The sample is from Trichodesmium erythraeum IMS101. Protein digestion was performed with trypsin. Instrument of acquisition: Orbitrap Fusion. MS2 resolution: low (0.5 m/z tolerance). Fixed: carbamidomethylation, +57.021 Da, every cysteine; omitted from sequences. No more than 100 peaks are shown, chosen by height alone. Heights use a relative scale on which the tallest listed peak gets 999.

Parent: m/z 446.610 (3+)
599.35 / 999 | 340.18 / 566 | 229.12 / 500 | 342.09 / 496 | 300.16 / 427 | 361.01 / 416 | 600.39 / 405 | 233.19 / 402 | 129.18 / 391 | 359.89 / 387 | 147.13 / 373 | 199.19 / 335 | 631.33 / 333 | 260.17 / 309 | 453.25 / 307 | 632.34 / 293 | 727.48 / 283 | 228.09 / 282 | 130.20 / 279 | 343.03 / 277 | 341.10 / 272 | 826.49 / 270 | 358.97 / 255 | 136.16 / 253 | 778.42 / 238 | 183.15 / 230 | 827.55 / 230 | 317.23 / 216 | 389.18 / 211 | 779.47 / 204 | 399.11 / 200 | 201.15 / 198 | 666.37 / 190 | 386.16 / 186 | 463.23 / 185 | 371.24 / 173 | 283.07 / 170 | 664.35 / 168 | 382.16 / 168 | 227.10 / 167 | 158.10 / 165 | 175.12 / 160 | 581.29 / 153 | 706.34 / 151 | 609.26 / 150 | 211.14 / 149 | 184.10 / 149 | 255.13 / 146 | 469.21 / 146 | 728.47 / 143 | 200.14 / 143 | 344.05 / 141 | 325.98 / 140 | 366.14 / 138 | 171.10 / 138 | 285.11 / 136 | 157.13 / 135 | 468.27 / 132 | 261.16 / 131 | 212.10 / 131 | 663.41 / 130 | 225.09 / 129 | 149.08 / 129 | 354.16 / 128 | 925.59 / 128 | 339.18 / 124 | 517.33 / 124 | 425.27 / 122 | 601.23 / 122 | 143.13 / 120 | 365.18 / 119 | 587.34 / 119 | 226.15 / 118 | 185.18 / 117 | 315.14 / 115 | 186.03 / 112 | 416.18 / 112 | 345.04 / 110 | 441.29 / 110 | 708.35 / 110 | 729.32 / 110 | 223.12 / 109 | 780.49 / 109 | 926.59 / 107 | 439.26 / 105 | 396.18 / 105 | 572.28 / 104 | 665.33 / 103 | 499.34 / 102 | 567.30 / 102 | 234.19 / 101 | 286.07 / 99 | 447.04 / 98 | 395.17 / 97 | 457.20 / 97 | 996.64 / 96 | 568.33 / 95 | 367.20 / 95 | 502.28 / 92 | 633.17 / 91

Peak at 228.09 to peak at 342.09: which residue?
Spacing 114.00 -> asparagine (N), residue mass 114.04.

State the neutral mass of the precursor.
That works out to 1336.808 Da: (m/z − 1.00728) × 3.

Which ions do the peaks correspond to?
147.13 y1, 260.17 y2, 389.18 y3, 502.28 y4, 599.35 y5, 300.16 y5 2+, 727.48 y6, 826.49 y7, 925.59 y8, 463.23 y8 2+, 996.64 y9, 228.09 b2, 342.09 b3, 395.17 b4-H2O, 396.18 b4-NH3, 371.24 y3-H2O or y10 3+, 600.39 y5 M+1, 728.47 y6 M+1

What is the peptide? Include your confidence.
INNAVVKPIEIK
P(correct): 0.99